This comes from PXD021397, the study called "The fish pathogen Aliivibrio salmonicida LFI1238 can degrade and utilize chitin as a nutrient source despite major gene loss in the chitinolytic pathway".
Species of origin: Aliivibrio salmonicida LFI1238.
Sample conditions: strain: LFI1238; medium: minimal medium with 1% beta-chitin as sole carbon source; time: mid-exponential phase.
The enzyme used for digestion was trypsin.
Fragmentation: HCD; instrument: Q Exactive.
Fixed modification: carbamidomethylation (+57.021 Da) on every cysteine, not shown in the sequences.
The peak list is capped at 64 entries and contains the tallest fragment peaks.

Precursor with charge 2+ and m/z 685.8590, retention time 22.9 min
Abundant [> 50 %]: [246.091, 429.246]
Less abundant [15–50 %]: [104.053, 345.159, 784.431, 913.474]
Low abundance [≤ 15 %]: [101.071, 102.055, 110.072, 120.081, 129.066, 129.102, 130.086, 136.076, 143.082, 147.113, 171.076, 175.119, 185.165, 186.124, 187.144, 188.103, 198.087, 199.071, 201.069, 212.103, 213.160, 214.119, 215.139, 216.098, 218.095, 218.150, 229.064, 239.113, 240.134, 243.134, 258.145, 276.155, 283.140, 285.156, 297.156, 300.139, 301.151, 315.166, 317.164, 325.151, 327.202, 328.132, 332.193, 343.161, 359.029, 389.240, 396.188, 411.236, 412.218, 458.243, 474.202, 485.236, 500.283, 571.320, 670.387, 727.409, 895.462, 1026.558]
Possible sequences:
1. MNVIEGGVAAPNAK	high, 99%
Modified residues: none; Formula: C58H99N17O19S; Monoisotopic mass: 1369.7024 Da; Error: +0.8 ppm; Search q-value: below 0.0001; Protein's organism: Aliivibrio salmonicida; Precursor neutral mass: 1369.703 Da
Peak annotations: 246.091 [b2], 429.246 [y4], 345.159 [b3], 104.053 [imm. M], 784.431 [y9], 913.474 [y10], 129.102 [y1-H2O], 500.283 [y5], 571.320 [y6], 147.113 [y1], 1026.558 [y11], 215.139 [internal-IE-CO], 212.103 [internal-PN], 283.140 [internal-APN], 229.064 [b2-NH3], 214.119 [internal-NV], 186.124 [internal-NV-CO], 143.082 [internal-AA], 185.165 [internal-VI-CO], 412.218 [y4-NH3], 130.086 [y1-NH3], 218.150 [y2], 317.164 [a3], 727.409 [y8], 218.095 [a2], 243.134 [internal-IE], 411.236 [y4-H2O], 327.202 [internal-NVI], 315.166 [y3-NH3], 102.055 [imm. E], 213.160 [internal-VI], 332.193 [y3], 670.387 [y7], 240.134 [internal-AAP], 895.462 [y10-H2O], 458.243 [b4], 285.156 [internal-GGVA], 328.132 [b3-NH3], 343.161 [internal-EGGV]